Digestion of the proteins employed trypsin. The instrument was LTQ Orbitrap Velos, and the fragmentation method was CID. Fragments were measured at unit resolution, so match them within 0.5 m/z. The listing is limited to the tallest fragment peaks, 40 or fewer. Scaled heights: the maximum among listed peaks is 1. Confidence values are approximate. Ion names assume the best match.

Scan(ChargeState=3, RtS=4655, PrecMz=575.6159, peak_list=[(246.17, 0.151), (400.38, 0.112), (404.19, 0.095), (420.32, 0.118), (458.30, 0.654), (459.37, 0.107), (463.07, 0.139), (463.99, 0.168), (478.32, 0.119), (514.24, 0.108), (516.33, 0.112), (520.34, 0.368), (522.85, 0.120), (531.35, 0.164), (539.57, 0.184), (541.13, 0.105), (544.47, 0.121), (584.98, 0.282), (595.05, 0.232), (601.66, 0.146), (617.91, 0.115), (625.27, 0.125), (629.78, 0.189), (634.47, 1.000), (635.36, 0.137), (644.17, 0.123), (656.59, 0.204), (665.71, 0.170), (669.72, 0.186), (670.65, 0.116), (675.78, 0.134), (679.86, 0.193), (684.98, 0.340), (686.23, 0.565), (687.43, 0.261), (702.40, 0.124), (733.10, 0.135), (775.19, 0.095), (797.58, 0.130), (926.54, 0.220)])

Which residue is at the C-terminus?
That is arginine (R).

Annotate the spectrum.
246.17 is y2 +AR, 458.30 is y4 +PD, 686.23 is y6 +EV, 400.38 is y7++ +I, 514.24 is y9++ +VE, 926.54 is b9, 463.99 is b9++, 520.34 is b10++ +I, 584.98 is b11++ +E, 634.47 is b12++ +V, 797.58 is y15++ or b8, 459.37 is y4 M+1

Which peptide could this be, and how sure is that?
MHVSEGGVEIEVPDAR [very high]

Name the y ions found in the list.
y2, y4, y6, y7 and y9.

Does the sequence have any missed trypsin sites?
There are none.

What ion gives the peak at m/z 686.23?
Peak m/z 686.23 -> y6: the last 6 residues (EVPDAR), charge 1+.